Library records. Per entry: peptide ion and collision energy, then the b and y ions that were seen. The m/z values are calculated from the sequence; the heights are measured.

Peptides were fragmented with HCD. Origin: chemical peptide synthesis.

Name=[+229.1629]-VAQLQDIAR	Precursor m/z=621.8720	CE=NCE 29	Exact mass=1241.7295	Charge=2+
|#|m/z|Abund|assignment|
|:---|:---|:---|:---|
|1|175.119|27|y1|
|2|246.156|5|y2|
|3|329.239|34|b1|
|4|359.240|86|y3|
|5|400.276|11|b2|
|6|474.267|3|y4|
|7|528.334|15|b3|
|8|602.326|6|y5|
|9|641.418|17|b4|
|10|715.410|7|y6|
|11|769.477|9|b5|
|12|843.468|9|y7|
|13|884.504|100|b6|
|14|914.505|47|y8|
|15|997.588|15|b7|
|16|1068.625|19|b8|

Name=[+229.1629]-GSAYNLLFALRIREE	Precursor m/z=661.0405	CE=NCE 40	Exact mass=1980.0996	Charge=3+
|#|m/z|Abund|assignment|
|:---|:---|:---|:---|
|1|148.060|7|y1|
|2|374.224|10|b2|
|3|433.204|5|y3|
|4|445.261|46|b3|
|5|517.293|5|y8²⁺|
|6|546.288|10|y4|
|7|573.835|3|y9²⁺|
|8|608.324|41|b4|
|9|687.399|11|y11²⁺|
|10|718.417|6|b11²⁺|
|11|722.367|100|b5|
|12|768.930|4|y12²⁺|
|13|774.959|5|b12²⁺|
|14|835.451|36|b6|
|15|847.965|12|y14²⁺|
|16|886.510|6|y7|
|17|948.535|8|b7|
|18|1033.579|5|y8|

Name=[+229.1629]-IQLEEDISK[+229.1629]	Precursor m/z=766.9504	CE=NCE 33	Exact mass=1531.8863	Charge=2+
|#|m/z|Abund|assignment|
|:---|:---|:---|:---|
|1|343.254|100|b1|
|2|376.276|40|y1|
|3|463.308|52|y2|
|4|471.313|68|b2|
|5|576.392|68|y3|
|6|584.397|23|b3|
|7|691.419|19|y4|
|8|713.440|21|b4|
|9|820.461|15|y5|
|10|842.482|10|b5|
|11|949.504|14|y6|
|12|957.509|35|b6|
|13|1062.588|12|y7|
|14|1070.593|8|b7|
|15|1157.625|4|b8|
|16|1190.647|11|y8|

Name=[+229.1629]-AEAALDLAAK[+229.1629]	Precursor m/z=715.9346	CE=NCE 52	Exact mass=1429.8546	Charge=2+
|#|m/z|Abund|assignment|
|:---|:---|:---|:---|
|1|301.207|54|b1|
|2|376.276|21|y1|
|3|430.250|100|b2|
|4|447.313|13|y2|
|5|501.287|65|b3|
|6|518.350|9|y3|
|7|572.324|39|b4|
|8|631.434|5|y4|
|9|685.408|8|b5|
|10|746.461|1|y5|
|11|800.435|37|b6|
|12|913.519|2|b7|

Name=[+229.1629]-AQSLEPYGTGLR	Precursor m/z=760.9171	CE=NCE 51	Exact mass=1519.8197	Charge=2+
|#|m/z|Abund|assignment|
|:---|:---|:---|:---|
|1|175.119|83|y1|
|2|288.203|6|y2|
|3|301.207|82|b1|
|4|345.224|8|y3|
|5|429.266|83|b2|
|6|446.272|4|y4|
|7|503.294|7|y5|
|8|516.298|100|b3|
|9|629.382|36|b4|
|10|666.357|2|y6|
|11|758.425|31|b5|
|12|763.410|24|y7|

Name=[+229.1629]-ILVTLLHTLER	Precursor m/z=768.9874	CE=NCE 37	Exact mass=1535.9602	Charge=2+
|#|m/z|Abund|assignment|
|:---|:---|:---|:---|
|1|175.119|59|y1|
|2|304.162|6|y2|
|3|343.254|100|b1|
|4|417.246|6|y3|
|5|456.338|70|b2|
|6|510.344|15|b7²⁺|
|7|518.293|16|y4|
|8|555.407|45|b3|
|9|560.868|22|b8²⁺|
|10|655.352|16|y5|
|11|656.454|41|b4|
|12|681.932|13|b10²⁺|
|13|881.520|14|y7|
|14|882.623|42|b6|
|15|982.568|42|y8|
|16|1019.681|5|b7|
|17|1081.636|52|y9|
|18|1194.720|85|y10|